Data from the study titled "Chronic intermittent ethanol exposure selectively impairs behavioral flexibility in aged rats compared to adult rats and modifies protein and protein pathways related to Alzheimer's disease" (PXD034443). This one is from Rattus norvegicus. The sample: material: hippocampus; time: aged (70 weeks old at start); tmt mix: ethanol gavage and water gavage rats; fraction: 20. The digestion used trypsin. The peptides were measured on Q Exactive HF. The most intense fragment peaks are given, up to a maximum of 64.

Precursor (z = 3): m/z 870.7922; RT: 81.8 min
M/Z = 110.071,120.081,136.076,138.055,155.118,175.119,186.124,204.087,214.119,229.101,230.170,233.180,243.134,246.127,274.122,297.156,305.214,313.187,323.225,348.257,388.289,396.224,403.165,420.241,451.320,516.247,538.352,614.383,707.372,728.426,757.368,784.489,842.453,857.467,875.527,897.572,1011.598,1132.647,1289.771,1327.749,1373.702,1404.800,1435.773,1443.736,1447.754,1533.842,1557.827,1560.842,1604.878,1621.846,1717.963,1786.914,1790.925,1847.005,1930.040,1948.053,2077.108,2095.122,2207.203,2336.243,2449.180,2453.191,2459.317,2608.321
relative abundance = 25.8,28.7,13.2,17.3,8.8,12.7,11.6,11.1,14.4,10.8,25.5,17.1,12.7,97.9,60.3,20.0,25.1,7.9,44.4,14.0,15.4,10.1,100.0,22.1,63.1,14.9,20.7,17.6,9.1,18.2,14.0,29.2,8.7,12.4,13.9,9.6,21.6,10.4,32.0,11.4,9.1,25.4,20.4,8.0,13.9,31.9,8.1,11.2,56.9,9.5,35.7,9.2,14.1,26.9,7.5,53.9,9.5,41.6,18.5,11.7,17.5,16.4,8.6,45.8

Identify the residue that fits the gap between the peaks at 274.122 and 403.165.
The difference is 129.043, which corresponds to glutamate (E), residue mass 129.043.

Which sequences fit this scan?
C[Carbamidomethyl]LELFTELAEDK[TMTpro]ENYK[TMTpro]
Match probability: 99%

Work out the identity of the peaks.
120.081 -> imm F, 136.076 -> imm Y, 243.134 -> internal LE, 246.127 -> a2, 274.122 -> b2, 305.214 -> whole tag, 403.165 -> b3, 451.320 -> y1, 516.247 -> b4, 614.383 -> y2, 728.426 -> y3, 857.467 -> y4, 1289.771 -> y5, 1404.800 -> y6, 1533.842 -> y7, 1604.878 -> y8, 1717.963 -> y9, 1847.005 -> y10, 1930.040 -> y11-H2O, 1948.053 -> y11, 2077.108 -> y12-H2O, 2095.122 -> y12